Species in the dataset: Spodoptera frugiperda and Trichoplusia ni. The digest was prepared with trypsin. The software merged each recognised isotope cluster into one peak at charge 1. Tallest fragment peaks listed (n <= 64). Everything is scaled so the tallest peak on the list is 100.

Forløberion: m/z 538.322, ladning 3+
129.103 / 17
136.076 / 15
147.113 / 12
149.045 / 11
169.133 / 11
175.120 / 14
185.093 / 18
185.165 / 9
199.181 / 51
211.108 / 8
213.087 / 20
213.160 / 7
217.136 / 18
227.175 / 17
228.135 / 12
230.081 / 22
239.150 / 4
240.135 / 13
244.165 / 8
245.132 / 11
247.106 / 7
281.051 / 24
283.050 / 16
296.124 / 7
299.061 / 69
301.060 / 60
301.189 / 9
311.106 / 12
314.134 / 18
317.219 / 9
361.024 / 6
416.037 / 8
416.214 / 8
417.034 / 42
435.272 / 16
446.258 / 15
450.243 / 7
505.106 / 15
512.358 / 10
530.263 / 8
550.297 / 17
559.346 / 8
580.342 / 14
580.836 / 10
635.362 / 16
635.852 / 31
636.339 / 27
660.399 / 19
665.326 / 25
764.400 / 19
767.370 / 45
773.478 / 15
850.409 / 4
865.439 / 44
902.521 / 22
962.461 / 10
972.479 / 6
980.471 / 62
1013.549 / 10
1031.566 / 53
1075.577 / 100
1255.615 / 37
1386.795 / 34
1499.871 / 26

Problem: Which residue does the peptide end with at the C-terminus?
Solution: Lysine, written K.

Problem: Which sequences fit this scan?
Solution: ILVQKEELTLEGIK [secure, 99%]

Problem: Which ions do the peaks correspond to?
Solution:
y(1)-H2O 129.103
y(1) 147.113
a(2) 199.181
b(2) 227.175
y(3) 317.219
y(4) 446.258
y(5) 559.346
y(11)-H2O²⁺ 635.362
y(11)-NH3²⁺ 635.852
y(6) 660.399
y(7) 773.478
y(8) 902.521
y(9)-H2O 1013.549
y(9) 1031.566
y(12) 1386.795
y(13) 1499.871

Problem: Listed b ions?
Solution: b2.

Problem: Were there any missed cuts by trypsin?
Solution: 1, namely after K5.

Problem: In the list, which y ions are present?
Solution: y1, y3, y4, y5, y6, y7, y8, y9, y12 and y13.